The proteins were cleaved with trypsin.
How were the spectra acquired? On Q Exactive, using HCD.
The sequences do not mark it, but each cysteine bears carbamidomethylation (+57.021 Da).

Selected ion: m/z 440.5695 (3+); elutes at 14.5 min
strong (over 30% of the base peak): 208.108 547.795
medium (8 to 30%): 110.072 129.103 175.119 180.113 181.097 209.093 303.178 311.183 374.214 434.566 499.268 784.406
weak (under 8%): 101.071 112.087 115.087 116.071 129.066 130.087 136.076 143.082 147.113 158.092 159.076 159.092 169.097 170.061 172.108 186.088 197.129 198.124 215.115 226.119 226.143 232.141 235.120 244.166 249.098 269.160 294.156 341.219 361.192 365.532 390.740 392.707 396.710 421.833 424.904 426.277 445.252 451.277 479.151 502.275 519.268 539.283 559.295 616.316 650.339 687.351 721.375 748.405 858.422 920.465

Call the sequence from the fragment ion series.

A precursor at m/z 440.5695 with charge 3+ means a neutral mass of 1318.687 Da.

With water plus a proton (19.018) as the starting point, the y ladder from the C-terminus reads:
y1 175.119: +156.101 = R
y2 232.141: +57.022 = G
y3 303.178: +71.037 = A
y4 374.214: +71.036 = A
y5 445.252: +71.038 = A
y6 502.275: +57.023 = G
y7 559.295: +57.020 = G
y8 616.316: +57.021 = G
y9 687.351: +71.035 = A
y10 784.406: +97.055 = P
MH+ - last y ion: 535.29 = an open gap

Reading, N- to C-terminus: (535.29 Da)PAGGGAAAGR (unresolved stretches are given as masses).

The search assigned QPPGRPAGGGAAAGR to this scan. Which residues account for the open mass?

QPPGR weighs 535.287, for the gap of 535.29.
The whole peptide comes to 1318.685 Da, against 1318.687 measured.

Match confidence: high, 99%
Interpreted peaks: 101.07 = a1, 112.09 = imm R-NH3, 115.09 = AA-CO internal, 129.07 = AG internal, 143.08 = AA internal, 158.09 = y1-NH3, 169.10 = PA internal, 175.12 = y1, 186.09 = AGG internal, 198.12 = a2, 208.11 = b2-H2O, 209.09 = b2-NH3, 215.12 = y2-NH3, 226.12 = b2, 232.14 = y2, 303.18 = y3, 311.18 = PGR internal, 365.53 = y13+++, 374.21 = y4, 392.71 = y10++, 434.57 = precursor-H2O+++, 445.25 = y5, 499.27 = y12++, 502.28 = y6, 519.27 = b5-NH3, 539.28 = y13-NH3++, 547.80 = y13++, 559.30 = y7, 616.32 = y8, 687.35 = y9, 784.41 = y10, 858.42 = b10-NH3